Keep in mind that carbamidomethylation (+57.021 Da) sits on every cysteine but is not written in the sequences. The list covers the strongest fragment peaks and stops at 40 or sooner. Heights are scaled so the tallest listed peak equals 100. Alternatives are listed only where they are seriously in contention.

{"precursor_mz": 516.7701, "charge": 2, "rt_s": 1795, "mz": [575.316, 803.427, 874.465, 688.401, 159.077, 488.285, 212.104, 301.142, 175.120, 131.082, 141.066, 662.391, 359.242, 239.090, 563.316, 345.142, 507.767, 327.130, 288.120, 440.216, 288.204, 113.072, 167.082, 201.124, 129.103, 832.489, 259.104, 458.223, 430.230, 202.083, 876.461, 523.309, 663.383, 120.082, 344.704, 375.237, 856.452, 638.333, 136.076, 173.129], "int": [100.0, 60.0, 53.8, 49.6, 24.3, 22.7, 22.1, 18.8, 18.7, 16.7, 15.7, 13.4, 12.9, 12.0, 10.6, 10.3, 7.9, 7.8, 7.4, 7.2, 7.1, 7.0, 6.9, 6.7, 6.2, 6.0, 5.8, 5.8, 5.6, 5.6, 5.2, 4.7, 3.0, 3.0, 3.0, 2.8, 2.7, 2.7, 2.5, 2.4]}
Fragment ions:
mz,ion
175.120,y1
288.204,y2
359.242,y3
488.285,y4
575.316,y5
688.401,y6
344.704,y6++
803.427,y7
874.465,y8
159.077,b2
345.142,b4
458.223,b5
856.452,y8-H2O
141.066,b2-H2O
212.104,b3-H2O
327.130,b4-H2O
440.216,b5-H2O
131.082,a2
430.230,a5
507.767,parent-H2O++
173.129,internal-LS-CO
201.124,internal-LS
288.120,internal-TAN[Deamidated]
Call: GTAN[Deamidated]LSEAIR 0.99
Chemical formula: C42H73N13O17
Mass error: +0.9 ppm
Explained intensity: 80%
Backbone bonds with an ion: 8 of 9
Neutral mass: 1031.526 Da

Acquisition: Origin (species): Homo sapiens. Enzyme: trypsin. Frag. method: HCD.